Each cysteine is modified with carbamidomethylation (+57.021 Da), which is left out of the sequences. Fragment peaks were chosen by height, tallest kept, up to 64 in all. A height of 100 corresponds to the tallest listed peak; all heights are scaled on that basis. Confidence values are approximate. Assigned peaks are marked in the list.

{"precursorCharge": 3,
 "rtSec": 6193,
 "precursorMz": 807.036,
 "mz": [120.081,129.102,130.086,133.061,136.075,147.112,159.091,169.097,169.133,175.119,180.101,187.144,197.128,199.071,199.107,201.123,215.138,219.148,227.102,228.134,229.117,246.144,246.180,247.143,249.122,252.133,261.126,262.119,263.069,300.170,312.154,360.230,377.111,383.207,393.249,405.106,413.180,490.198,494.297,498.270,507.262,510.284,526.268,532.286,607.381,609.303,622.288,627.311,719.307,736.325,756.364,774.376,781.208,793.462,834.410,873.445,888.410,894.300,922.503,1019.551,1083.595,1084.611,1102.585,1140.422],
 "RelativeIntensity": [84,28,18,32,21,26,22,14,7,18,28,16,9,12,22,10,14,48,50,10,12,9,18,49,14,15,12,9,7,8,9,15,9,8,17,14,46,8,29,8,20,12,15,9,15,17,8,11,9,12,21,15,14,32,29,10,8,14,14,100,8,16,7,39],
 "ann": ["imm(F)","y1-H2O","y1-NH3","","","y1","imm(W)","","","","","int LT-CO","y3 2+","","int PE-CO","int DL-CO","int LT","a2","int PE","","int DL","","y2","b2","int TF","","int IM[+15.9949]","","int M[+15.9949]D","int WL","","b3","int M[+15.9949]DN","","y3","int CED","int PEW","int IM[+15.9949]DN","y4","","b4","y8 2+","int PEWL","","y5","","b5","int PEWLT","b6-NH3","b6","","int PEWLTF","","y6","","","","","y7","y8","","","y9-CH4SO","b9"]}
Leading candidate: VFIM[+15.9949]DNCEDLM[+15.9949]PEWLTFVK (0.99)
Modifications: oxidation on M4 and oxidation on M11
Elemental formula: C109H163N23O33S3
Matched intensity: 73%
Backbone bonds with an ion: 14 of 18
Measured neutral mass: 2418.086 Da
Order taken from the database: V1-F2, C7-D9, L10-M11

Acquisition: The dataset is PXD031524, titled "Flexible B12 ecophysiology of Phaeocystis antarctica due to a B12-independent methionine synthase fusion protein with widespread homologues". Species: Phaeocystis antarctica. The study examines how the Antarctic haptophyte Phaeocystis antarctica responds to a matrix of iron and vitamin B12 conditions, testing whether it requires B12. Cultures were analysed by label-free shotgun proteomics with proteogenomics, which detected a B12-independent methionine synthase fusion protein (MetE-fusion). Tryptic digests of culture proteins; trap and C18 reverse-phase nano-LC (140 min gradient) on a Q Exactive Orbitrap, data-dependent top-10 MS2, label-free. The proteins underwent trypsin digestion. The mass spectrometer used for acquisition was Q Exactive.